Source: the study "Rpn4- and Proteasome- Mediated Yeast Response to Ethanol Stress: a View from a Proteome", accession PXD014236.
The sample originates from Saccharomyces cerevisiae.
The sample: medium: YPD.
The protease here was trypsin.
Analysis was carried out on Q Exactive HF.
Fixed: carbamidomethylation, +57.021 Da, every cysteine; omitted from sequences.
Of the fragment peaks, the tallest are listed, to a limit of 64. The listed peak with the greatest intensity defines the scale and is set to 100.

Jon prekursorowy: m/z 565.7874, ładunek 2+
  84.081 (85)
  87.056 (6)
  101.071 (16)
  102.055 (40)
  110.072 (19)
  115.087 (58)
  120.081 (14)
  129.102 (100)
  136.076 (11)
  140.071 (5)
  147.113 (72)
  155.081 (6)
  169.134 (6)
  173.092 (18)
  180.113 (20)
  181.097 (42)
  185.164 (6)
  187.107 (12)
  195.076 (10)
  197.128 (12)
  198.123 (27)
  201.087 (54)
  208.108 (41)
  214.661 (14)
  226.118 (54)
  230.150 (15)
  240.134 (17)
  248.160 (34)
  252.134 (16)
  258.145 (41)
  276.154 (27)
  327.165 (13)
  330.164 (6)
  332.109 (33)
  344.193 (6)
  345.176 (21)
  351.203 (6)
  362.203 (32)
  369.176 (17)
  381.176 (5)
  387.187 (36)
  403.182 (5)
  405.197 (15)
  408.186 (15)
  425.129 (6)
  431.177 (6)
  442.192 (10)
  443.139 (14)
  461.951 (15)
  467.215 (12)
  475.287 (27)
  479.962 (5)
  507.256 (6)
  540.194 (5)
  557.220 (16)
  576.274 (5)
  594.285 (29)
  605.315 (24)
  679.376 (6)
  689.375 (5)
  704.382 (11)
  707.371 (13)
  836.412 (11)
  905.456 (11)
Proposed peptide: PQTDDVLNTK
Estimated probability: 0.99
Molecular formula: C47H79N13O19
Precursor error: -1.1 ppm
Explained intensity: 47%
Bonds covered: 8 of 9
From protein: ATP-dependent RNA helicase DHH1 (DHH1, P39517)
Observed mass: 1129.560 Da
Order not fixed by the main ion series: P1-Q2
Explained peaks: 147.113 y1 | 248.160 y2 | 362.203 y3 | 475.287 y4 | 905.456 y8 | 226.118 b2 | 327.165 b3 | 442.192 b4 | 557.220 b5 | 129.102 y1-H2O | 230.150 y2-H2O | 344.193 y3-H2O | 345.176 y3-NH3 | 208.108 b2-H2O | 540.194 b5-NH3 | 198.123 a2 | 332.109 int. TDD | 431.177 int. TDDV | 84.081 imm. K-NH3 | 87.056 imm. N | 101.071 imm. Q